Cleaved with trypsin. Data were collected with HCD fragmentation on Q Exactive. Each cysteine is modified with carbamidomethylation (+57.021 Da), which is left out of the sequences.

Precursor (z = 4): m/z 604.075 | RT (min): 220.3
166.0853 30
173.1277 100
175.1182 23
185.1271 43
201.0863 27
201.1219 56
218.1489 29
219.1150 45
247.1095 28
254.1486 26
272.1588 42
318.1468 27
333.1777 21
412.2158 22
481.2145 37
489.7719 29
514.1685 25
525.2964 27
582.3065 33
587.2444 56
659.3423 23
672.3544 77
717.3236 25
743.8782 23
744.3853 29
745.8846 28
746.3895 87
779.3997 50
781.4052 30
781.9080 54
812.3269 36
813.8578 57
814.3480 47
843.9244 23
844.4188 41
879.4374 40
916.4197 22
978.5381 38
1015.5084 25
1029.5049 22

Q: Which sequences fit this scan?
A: SLALSALAEAESLKIEDPEIDAK [confident]

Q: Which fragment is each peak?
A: {"a2": 173.1277, "y6": 672.3544, "b2": 201.1219, "y14^2+": 779.3997, "b3": 272.1588, "y15^2+ isotope": 844.4188, "y16^2+": 879.4374, "y2": 218.1489, "y13^2+ isotope": 744.3853, "b6-18": 525.2964, "b3-18": 254.1486, "y15^2+": 843.9244, "y13^2+": 743.8782, "y9": 1029.5049, "y8": 916.4197, "y3": 333.1777}

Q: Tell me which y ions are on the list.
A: y2, y3, y6, y8, y9, y13, y14, y15 and y16.

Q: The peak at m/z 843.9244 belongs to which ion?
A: m/z 843.9244 is identified as y15^2+, representing the last 15 residues (EAESLKIEDPEIDAK), charge 2+.